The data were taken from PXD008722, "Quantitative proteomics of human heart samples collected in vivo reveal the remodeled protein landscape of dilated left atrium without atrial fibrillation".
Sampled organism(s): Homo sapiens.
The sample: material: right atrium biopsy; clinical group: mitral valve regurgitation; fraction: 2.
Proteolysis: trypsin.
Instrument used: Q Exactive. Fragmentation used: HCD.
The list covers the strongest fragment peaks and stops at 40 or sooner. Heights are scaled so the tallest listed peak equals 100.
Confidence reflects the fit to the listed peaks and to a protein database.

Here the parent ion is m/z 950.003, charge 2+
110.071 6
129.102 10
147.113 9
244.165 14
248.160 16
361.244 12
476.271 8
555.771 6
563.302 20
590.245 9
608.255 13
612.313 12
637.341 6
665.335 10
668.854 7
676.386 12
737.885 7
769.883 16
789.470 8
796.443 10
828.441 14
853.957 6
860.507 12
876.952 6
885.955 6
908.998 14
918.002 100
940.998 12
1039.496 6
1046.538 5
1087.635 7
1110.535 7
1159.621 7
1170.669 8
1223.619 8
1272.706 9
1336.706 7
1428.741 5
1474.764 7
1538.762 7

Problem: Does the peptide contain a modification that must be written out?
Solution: Yes, modified as follows: deamidation on N2 and oxidation on M8.

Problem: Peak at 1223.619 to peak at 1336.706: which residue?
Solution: gap=113.087; residue=leucine or isoleucine (L/I); residue mass=113.084

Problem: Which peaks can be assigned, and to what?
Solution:
y1	147.113
y2	248.160
y3	361.244
y4	476.271
y5	563.302
y6	676.386
y7	789.470
y8	860.507
y10	1087.635
y13	1428.741
y16^2	828.441
y17^2	885.955
b7	665.335
b10	1039.496
b11	1110.535
b11^2	555.771
b12	1223.619
b12^2	612.313
b13	1336.706
b13^2	668.854
b15	1538.762
b15^2	769.883
b17^2	876.952
y1-H2O	129.102
y11-CH4SO	1170.669
y16-CH4SO^2	796.443
y17-CH4SO^2	853.957
b11-CH4SO	1046.538
b12-CH4SO	1159.621
b13-CH4SO	1272.706
b15-CH4SO	1474.764
a7	637.341
parent-CH4SO^2	918.002
parent-H2O^2	940.998
immonium H	110.071

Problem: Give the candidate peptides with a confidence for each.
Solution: KN(+0.98)GGLGHM(+15.99)NIALLSDLTK
Confidence in the match: very high
Next best: none

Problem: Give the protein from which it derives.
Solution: Thioredoxin-dependent peroxide reductase, mitochondrial (PRDX3, P30048), residues 149 to 166.

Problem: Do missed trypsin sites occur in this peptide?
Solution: Number missed: 1, directly after K1.